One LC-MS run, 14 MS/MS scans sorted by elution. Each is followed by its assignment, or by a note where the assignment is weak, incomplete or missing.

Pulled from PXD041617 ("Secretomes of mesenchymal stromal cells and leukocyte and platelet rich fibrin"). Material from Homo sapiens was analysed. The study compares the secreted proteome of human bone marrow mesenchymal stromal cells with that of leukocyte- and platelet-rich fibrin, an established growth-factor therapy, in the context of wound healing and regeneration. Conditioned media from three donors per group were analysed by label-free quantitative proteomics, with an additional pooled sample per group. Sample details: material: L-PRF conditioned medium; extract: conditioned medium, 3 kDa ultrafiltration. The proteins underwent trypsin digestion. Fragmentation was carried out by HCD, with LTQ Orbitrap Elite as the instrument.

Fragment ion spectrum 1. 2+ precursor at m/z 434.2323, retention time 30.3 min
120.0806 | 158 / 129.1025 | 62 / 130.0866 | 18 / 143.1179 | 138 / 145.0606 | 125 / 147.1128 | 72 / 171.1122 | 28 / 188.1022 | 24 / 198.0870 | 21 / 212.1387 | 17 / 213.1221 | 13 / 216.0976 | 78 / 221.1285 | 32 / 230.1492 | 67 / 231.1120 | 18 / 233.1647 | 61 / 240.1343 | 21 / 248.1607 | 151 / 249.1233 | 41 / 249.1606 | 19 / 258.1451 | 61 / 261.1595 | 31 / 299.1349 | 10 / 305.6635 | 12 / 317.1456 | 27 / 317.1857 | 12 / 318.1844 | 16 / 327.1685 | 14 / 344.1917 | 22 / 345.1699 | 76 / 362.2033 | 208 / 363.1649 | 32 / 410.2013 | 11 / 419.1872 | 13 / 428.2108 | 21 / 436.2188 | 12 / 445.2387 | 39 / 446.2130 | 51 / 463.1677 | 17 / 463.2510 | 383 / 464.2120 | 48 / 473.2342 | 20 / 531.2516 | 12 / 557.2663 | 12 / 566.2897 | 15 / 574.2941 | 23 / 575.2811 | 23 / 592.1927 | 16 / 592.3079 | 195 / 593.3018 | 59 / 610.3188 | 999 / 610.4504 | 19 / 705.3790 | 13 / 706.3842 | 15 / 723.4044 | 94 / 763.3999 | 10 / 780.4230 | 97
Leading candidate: SGIFTNTK (prob. 99%)
Peak labels: immonium F at 120.08; y1-H2O at 129.10; y1-NH3 at 130.09; int(GI-CO) at 143.12; b2 at 145.06; y1 at 147.11; int(GI) at 171.11; int(TN-CO) at 188.10; int(TN-H2O) at 198.09; int(TN) at 216.10; int(FT-CO) at 221.13; a3 at 230.15; int(FT-H2O) at 231.11; int(IF-CO) at 233.16; b3-H2O at 240.13; y2 at 248.16; int(FT) at 249.12; b3 at 258.15; int(IF) at 261.16; int(TNT-H2O) at 299.13; y5++ at 305.66; int(TNT) at 317.15; y3-H2O at 344.19; y3 at 362.20; int(FTN) at 363.16; y4-H2O at 445.24; y4 at 463.25; int(FTNT) at 464.21; y5-H2O at 592.31; y5 at 610.32; y6 at 723.40; y7-NH3 at 763.40; y7 at 780.42

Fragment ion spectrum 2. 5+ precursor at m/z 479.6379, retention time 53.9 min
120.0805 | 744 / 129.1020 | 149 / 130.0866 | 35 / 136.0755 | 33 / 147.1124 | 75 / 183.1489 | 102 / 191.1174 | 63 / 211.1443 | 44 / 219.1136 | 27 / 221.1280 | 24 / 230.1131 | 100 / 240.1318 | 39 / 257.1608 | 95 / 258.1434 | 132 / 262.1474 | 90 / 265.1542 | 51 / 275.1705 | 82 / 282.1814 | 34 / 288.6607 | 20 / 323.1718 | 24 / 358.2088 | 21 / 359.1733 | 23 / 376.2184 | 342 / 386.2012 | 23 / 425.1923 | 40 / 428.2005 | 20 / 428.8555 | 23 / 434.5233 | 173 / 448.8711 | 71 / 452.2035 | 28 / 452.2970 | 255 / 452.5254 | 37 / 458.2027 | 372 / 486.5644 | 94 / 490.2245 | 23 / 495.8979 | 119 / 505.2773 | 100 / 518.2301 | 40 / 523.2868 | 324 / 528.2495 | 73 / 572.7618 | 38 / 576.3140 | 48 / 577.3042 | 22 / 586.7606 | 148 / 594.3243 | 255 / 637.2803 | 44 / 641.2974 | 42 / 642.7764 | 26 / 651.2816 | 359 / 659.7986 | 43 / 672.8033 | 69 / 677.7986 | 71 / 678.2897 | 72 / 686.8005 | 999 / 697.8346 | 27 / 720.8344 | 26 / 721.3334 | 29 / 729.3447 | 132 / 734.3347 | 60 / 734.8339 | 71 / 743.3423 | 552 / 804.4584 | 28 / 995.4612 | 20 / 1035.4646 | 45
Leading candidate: (+57.02)-KGDTFSC(+57.02)MVGHEALPLAFTQK (prob. 25%); else KGDTFSC(+57.02)MVGH(+57.02)EALPLAFTQK (prob. 5%)
Peak labels (top candidate): immonium F at 120.08; y1-H2O at 129.10; y1-NH3 at 130.09; y1 at 147.11; b4++ at 230.11; y2-H2O at 257.16; y2-NH3 at 258.14; y4++ at 262.15; y2 at 275.17; int(ALP) at 282.18; y5-H2O++ at 288.66; y3-H2O at 358.21; y3 at 376.22; int(MVGH) at 425.19; y4-H2O at 505.28; y4 at 523.29; y5-H2O at 576.31; y5 at 594.32; y7 at 804.46

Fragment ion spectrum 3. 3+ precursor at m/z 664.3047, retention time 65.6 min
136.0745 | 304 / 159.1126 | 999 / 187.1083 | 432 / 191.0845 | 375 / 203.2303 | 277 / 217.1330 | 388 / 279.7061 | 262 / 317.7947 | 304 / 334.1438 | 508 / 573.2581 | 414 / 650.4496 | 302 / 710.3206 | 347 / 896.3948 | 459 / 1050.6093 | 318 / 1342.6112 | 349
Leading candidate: SVM(+15.99)APFTMTIDAHTN(-17.03)GNGK (prob. 20%); else SVM(+15.99)APFTMTIDAHTNGN(-17.03)GK (prob. 20%)
Peak labels (top candidate): a2 at 159.11; b2 at 187.11; b3 at 334.14; y6 at 573.26; y7 at 710.32; y9 at 896.39; y13 at 1342.61

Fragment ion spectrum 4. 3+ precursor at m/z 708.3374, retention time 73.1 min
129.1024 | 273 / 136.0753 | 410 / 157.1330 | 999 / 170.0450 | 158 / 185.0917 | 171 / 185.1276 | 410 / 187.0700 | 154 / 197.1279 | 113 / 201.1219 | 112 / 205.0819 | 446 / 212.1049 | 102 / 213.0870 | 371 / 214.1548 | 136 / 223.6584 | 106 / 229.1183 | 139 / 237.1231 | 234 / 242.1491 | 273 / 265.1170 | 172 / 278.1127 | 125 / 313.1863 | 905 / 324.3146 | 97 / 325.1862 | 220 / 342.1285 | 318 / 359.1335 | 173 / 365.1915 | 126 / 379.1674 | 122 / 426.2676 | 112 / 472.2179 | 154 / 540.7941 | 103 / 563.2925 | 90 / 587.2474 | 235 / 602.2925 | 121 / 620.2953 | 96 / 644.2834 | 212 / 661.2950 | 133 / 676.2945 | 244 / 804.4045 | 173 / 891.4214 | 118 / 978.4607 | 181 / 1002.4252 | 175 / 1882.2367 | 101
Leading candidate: AIQLTYNPDESSKPNM(+15.99)IDA (prob. 80%); else AIQLTYNPDESSKP(+15.99)NMIDA (prob. 10%)
Peak labels (top candidate): immonium Y at 136.08; a2 at 157.13; int(PD-CO) at 185.09; b2 at 185.13; y2-H2O at 187.07; int(ID-CO) at 201.12; y2 at 205.08; int(PD) at 213.09; int(IQ-CO) at 214.15; int(ID) at 229.12; int(TY-CO) at 237.12; int(IQ) at 242.15; int(TY) at 265.12; int(YN) at 278.11; b3 at 313.19; int(PDE) at 342.13; b4 at 426.27; int(PNM(+15.99)I) at 472.22; int(PNM(+15.99)ID) at 587.25; int(PDESSK) at 644.28; y6 at 676.29; y8 at 891.42; y9 at 978.46

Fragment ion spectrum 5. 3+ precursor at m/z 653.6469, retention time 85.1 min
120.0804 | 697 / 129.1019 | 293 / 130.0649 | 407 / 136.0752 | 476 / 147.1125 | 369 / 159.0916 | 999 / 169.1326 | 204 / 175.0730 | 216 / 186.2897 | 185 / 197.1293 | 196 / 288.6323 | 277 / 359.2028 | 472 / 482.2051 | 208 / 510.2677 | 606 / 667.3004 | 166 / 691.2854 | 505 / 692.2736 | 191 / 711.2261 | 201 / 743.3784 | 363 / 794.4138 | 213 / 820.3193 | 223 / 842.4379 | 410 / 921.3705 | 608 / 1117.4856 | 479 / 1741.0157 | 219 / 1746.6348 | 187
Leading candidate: VPSSPFQVPVTEGC(+57.02)DPSR (prob. 90%)
Peak labels: immonium F at 120.08; a2 at 169.13; b2 at 197.13; y3 at 359.20; y6 at 691.29; b7 at 743.38; y7 at 820.32; b8 at 842.44; y8 at 921.37; y10 at 1117.49

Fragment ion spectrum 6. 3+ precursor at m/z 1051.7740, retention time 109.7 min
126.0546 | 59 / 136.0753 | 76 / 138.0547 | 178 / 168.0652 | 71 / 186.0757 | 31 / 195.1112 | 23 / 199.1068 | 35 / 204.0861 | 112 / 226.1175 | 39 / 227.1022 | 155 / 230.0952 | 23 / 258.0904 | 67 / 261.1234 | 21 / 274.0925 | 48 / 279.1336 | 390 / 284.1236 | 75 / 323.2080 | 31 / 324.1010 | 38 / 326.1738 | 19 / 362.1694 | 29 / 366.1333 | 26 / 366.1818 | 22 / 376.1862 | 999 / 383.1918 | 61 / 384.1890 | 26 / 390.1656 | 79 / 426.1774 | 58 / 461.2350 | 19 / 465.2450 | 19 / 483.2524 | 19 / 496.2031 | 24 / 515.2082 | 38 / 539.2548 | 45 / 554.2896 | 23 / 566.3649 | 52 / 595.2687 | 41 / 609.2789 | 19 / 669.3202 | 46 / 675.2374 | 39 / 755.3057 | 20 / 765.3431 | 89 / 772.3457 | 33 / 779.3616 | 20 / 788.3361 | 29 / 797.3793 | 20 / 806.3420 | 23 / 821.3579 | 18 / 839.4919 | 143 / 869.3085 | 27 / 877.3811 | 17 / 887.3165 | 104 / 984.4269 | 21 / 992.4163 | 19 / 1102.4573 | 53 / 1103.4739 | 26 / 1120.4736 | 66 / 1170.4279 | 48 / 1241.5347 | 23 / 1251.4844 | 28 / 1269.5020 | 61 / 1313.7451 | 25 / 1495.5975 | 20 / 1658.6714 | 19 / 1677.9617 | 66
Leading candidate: YC(+57.02)PQGTVADGAPSGTGDC(+57.02)PDPGEVPEYPPY (prob. 90%)
Peak labels: immonium Y at 136.08; int(PP) at 195.11; int(PE-CO) at 199.11; int(PQ) at 226.12; int(PE) at 227.10; int(C(+57.02)P-CO) at 230.10; int(C(+57.02)P) at 258.09; y2-H2O at 261.12; y2 at 279.13; int(PGE) at 284.12; b2 at 324.10; y3 at 376.19; int(PGEV) at 383.19; int(PQGT) at 384.19; int(PEY) at 390.17; int(PQGTV) at 483.25; int(PDPGE) at 496.20; int(PSGTGD) at 515.21; y4 at 539.25; int(PQGTVA) at 554.29; int(PDPGEV) at 595.27; y6 at 765.34; b7-H2O at 788.34; b7 at 806.34; b8 at 877.38; b9 at 992.42; b11-H2O at 1102.46; b11 at 1120.47

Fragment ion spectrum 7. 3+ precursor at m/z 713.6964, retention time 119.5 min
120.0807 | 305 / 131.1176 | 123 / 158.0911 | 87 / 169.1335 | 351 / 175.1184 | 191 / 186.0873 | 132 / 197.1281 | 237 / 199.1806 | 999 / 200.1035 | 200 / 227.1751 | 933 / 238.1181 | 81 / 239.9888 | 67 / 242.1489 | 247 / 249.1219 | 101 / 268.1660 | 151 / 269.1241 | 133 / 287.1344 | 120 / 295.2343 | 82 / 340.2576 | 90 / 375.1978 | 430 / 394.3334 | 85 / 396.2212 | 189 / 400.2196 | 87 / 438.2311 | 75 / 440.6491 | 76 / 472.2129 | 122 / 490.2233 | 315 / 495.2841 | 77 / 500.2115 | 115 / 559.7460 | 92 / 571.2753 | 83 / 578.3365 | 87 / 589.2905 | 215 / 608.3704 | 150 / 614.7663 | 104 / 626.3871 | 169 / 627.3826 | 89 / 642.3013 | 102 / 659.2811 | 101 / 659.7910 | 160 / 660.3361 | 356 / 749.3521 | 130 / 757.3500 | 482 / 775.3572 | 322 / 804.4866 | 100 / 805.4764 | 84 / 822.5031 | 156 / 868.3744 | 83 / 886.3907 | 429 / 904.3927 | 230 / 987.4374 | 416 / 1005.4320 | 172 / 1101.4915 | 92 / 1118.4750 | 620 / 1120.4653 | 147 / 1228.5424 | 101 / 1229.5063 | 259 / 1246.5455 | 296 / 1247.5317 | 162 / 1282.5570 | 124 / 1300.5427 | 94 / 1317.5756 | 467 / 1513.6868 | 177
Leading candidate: not identified

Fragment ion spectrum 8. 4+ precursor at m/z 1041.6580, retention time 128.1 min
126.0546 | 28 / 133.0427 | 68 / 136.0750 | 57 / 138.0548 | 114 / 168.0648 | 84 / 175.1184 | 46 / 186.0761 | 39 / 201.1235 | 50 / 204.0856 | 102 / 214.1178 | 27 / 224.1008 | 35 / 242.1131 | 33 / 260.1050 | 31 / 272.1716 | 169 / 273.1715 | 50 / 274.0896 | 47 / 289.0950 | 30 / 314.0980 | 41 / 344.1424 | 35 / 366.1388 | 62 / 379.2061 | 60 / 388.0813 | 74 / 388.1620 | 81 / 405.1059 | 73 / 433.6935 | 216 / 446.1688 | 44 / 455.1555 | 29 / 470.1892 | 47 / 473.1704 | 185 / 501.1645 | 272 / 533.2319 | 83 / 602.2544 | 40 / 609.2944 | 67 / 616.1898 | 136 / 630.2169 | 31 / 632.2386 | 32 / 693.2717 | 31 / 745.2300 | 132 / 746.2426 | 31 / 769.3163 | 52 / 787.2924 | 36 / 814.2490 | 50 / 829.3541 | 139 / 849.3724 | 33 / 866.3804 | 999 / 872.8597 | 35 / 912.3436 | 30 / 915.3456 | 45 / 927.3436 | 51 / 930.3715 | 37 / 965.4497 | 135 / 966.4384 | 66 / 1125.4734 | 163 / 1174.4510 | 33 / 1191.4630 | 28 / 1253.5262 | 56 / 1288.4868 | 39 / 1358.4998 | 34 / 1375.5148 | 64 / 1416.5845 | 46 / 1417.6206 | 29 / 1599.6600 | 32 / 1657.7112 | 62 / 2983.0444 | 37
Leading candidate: C(+39.99)EDIDEC(+57.02)LNPSTC(+57.02)PDEQC(+57.02)VNSPGSYQC(+57.02)VPC(+57.02)TEGFR (prob. 40%)
Peak labels: immonium C(cam) at 133.04; immonium Y at 136.08; y1 at 175.12; int(VN) at 214.12; int(SPG-H2O) at 224.10; int(SPG) at 242.11; int(C(+57.02)V) at 260.11; int(QC(+57.02)) at 289.10; int(DID) at 344.14; y3 at 379.21; b3 at 388.08; int(C(+57.02)LN) at 388.16; int(DEC(+57.02)) at 405.11; y7++ at 433.69; int(PSTC(+57.02)) at 446.17; int(PDEQ) at 470.19; a4 at 473.17; b4 at 501.16; int(PGSYQ) at 533.23; y5 at 609.29; b5 at 616.19; int(PDEQC(+57.02)) at 630.22; b6 at 745.23; y6 at 769.32; y14++ at 829.35; y7 at 866.38; y15++ at 872.86; y8 at 965.45; y9 at 1125.47; y10 at 1253.53; y11 at 1416.58; y14 at 1657.71

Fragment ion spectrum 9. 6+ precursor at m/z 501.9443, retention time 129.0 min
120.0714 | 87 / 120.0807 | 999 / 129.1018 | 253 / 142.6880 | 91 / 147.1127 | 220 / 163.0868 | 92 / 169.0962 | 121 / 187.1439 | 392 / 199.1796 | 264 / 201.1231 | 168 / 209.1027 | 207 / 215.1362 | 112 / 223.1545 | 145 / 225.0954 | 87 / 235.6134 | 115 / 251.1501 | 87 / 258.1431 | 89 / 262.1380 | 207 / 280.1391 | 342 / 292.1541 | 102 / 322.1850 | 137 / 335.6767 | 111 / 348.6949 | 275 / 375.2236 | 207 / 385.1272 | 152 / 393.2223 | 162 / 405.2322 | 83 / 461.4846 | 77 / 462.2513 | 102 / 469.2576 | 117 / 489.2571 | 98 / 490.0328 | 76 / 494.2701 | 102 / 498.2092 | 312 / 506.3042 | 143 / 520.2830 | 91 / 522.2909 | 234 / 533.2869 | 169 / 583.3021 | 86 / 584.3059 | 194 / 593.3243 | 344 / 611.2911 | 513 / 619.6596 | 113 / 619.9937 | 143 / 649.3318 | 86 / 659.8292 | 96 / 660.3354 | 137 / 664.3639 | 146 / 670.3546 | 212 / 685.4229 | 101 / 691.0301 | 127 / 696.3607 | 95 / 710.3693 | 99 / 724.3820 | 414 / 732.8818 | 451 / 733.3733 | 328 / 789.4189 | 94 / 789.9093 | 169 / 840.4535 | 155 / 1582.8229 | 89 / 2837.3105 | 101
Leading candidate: LLSHC(+57.02)LLVTLAAHLPAEFT(-18.01)PAVHASLDK (prob. 70%); else LLSHC(+57.02)LLVTLAAHLPAE(-18.01)FTPAVHASLDK (prob. 15%)
Peak labels (top candidate): immonium F at 120.08; y1-H2O at 129.10; y1 at 147.11; int(PA) at 169.10; int(TL-CO) at 187.14; a2 at 199.18; int(LS) at 201.12; int(AH) at 209.10; int(TL) at 215.14; int(HL-CO) at 223.15; int(SH) at 225.10; int(HL) at 251.15; y5-H2O++ at 258.14; y2 at 262.14; int(AAH) at 280.14; int(AHL) at 322.19; y6++ at 335.68; y3 at 375.22; int(SHC(+57.02)) at 385.13; int(LAAH) at 393.22; y4 at 462.25; y9++ at 469.26; int(LSHC(+57.02)) at 498.21; y5 at 533.29; a5 at 583.30; y11++ at 584.31; b5 at 611.29; y18+++ at 619.66; y18+++ isotope at 619.99; y6 at 670.35; y20+++ at 691.03; b6 at 724.38; y14++ at 732.88; y15++ at 789.42; y8 at 840.45

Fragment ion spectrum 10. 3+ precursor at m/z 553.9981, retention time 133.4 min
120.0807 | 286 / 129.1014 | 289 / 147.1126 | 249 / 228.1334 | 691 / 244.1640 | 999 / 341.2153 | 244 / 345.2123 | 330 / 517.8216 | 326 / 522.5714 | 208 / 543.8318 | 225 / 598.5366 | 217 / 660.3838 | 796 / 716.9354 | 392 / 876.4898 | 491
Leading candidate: (+43.01)-ALLVGEHLNIIVTPK (prob. 85%)
Peak labels: y1-H2O at 129.10; y1 at 147.11; b2 at 228.13; y2 at 244.16; b3 at 341.22; y3 at 345.21; y9++ at 517.82; y12++ at 660.38; y13++ at 716.94; b8 at 876.49

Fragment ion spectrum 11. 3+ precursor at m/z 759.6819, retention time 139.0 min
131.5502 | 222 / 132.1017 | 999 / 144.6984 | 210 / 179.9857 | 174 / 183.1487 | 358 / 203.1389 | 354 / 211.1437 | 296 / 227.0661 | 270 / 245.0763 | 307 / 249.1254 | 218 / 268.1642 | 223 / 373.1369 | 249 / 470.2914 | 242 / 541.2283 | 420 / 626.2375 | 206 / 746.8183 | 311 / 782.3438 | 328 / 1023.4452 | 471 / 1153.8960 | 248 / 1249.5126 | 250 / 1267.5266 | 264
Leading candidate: EDPAYLHYYDPAGAEDPLGAI (prob. 90%)
Peak labels: y1 at 132.10; int(PL-CO) at 183.15; y2 at 203.14; int(PL) at 211.14; b2-H2O at 227.07; b2 at 245.08; int(PLG) at 268.16; int(GAED) at 373.14; int(PAGAED) at 541.23; b13++ at 746.82; b14++ at 782.34; b10-H2O at 1249.51; b10 at 1267.53

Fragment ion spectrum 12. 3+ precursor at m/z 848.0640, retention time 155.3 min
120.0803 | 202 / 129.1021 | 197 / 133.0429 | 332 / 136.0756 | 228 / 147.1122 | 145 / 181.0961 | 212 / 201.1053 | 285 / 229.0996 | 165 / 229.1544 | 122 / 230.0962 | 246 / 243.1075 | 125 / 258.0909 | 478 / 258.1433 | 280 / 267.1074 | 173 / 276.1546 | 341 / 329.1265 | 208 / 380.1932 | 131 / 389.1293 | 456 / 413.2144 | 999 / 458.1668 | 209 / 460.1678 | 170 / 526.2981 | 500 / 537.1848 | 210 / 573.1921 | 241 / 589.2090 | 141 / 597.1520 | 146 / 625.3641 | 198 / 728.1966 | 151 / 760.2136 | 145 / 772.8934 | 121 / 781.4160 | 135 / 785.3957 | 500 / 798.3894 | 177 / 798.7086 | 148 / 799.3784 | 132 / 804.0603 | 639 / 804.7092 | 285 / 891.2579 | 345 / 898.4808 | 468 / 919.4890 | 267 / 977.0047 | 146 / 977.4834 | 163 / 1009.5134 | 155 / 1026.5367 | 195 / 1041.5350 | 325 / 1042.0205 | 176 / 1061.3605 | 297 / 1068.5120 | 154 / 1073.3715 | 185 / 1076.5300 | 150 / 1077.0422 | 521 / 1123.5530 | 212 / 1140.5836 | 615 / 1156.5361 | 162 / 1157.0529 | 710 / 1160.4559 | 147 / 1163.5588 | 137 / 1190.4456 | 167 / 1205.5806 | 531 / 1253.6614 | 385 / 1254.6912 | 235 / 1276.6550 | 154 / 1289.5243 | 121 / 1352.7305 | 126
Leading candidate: MPC(+57.02)AEDYLSVVLNQLC(+57.02)VLHEK and an aluminium ion in place of three protons (+23.958 Da), position not fixed by the fragments (prob. 90%)
Peak labels: y1-H2O at 129.10; immonium C(cam) at 133.04; immonium Y at 136.08; y1 at 147.11; a2 at 201.11; b2 at 229.10; int(PC(+57.02)-CO) at 230.10; int(NQ) at 243.11; int(PC(+57.02)) at 258.09; y2-H2O at 258.14; int(HE) at 267.11; y2 at 276.15; int(PC(+57.02)A) at 329.13; int(LHE) at 380.19; b3 at 389.13; y3 at 413.21; int(PC(+57.02)AE) at 458.17; b4 at 460.17; y4 at 526.30; b5 at 589.21; int(PC(+57.02)AED(+23.96)) at 597.15; y5 at 625.36; b6 at 728.20; int(PC(+57.02)AED(+23.96)Y) at 760.21; y6 at 785.40; b7 at 891.26; y7 at 898.48; y16++ at 977.48; y8-NH3 at 1009.51; y8 at 1026.54; y17++ at 1042.02; y18-H2O++ at 1068.51; b9-H2O at 1073.37; y9-NH3 at 1123.55; y9 at 1140.58; b10 at 1190.45; y10 at 1253.66; b11 at 1289.52; y11 at 1352.73

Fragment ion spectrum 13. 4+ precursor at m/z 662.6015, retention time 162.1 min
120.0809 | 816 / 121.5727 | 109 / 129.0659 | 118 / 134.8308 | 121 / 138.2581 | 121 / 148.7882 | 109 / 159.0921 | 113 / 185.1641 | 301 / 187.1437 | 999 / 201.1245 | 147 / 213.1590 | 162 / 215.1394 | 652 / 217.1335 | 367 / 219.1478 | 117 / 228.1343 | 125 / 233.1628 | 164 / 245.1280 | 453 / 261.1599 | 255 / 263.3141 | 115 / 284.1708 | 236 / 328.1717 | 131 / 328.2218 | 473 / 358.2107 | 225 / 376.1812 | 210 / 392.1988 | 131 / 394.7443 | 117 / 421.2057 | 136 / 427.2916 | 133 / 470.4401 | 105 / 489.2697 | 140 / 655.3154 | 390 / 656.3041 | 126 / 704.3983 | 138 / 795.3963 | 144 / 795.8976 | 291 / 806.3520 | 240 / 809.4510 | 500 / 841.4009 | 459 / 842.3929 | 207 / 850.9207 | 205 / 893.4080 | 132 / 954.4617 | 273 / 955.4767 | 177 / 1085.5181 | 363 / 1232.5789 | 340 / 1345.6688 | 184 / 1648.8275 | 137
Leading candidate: none found

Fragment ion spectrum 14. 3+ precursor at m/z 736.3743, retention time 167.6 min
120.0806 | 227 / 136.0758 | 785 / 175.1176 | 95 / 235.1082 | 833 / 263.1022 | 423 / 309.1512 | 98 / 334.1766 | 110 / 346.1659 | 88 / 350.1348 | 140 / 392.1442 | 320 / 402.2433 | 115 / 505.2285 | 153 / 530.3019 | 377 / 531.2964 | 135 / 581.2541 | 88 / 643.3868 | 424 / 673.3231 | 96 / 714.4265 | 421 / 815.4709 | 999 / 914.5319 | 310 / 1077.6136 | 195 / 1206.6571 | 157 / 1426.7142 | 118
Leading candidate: DFELYLGYEYVTALQNLR (prob. 99%)
Peak labels: immonium F at 120.08; immonium Y at 136.08; y1 at 175.12; a2 at 235.11; b2 at 263.10; int(YLG) at 334.18; int(GYE) at 350.13; b3 at 392.14; y3 at 402.24; b4 at 505.23; y4 at 530.30; y5 at 643.39; y6 at 714.43; y7 at 815.47; y8 at 914.53; y9 at 1077.61; y10 at 1206.66; y12 at 1426.71